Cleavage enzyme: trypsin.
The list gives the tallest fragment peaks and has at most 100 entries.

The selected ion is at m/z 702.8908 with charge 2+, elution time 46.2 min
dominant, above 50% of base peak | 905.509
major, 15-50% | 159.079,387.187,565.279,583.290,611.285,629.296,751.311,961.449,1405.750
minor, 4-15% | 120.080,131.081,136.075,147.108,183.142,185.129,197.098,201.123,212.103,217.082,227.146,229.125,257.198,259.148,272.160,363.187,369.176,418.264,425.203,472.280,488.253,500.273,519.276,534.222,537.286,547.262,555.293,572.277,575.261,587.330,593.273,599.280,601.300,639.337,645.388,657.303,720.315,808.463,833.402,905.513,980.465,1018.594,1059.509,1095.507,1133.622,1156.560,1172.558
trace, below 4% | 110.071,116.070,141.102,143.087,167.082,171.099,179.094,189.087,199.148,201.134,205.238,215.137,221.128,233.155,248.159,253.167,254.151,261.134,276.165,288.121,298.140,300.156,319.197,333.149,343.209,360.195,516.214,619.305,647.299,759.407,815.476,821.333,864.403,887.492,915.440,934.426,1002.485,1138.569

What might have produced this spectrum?
#1 SALDIPYVQVATK - 99%

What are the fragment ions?
131.081  a2+
136.075  imm Y
159.079  b2+
248.159  y2+
254.151  b3-H2O+
272.160  b3+
300.156  ALD internal
319.197  y3+
369.176  b4-H2O+
387.187  b4+
418.264  y4+
472.280  a5+
488.253  PYVQ internal
500.273  b5+
645.388  y6+
808.463  y7+
887.492  y8-H2O+
905.509  y8+
1018.594  y9+
1133.622  y10+

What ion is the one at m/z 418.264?
The peak at m/z 418.264 belongs to y4+, i.e. the last 4 residues (VATK), charge 1+.